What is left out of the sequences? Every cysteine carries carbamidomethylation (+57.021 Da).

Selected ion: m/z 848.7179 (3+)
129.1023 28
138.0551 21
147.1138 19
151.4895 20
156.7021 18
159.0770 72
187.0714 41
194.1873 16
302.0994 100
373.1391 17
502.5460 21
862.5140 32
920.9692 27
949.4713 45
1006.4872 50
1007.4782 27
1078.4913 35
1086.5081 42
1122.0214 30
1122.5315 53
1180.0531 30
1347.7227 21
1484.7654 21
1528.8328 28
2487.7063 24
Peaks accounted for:
  147.1138 y1 +K
  862.5140 y7
  1484.7654 y13
  920.9692 y17²⁺
  949.4713 y18²⁺ +G
  1006.4872 y19²⁺ +N
  1086.5081 y20²⁺ +C
  1122.0214 y21²⁺ +A
  187.0714 b2 +DA
  302.0994 b3 +D
  373.1391 b4 +A
  129.1023 y1-H2O
  159.0770 a2
  1122.5315 y21²⁺ 13C
What it could be:
1. DADACNGGGIEHDSPADTPLEFKK (prob. 0.90)
Molecular formula: C106H162N30O41S | Precursor error: +3.3 ppm | Cleavages seen: 9 of 23 | Neutral mass: 2543.132 Da | Order taken from the database: D1-A2, G8-E11, H12-D17, T18-K23

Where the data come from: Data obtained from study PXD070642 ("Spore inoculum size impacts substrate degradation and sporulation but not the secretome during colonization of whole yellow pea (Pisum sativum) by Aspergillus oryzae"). Species in the dataset: Lathyrus oleraceus and Aspergillus oryzae RIB40. The study asks how spore inoculum size affects solid-state fermentation of whole yellow pea by Aspergillus oryzae, grown for 7 days. Aqueous extracts of colonized peas from different inoculum sizes were compared by secretome proteomics, alongside enzyme assays, colonization, biomass loss and sporulation. Experimental condition: material: aqueous extract of colonized pea; time: 7 days; medium: whole yellow pea (solid-state fermentation). Cleaved with trypsin. Instrument used: Orbitrap Exploris 480.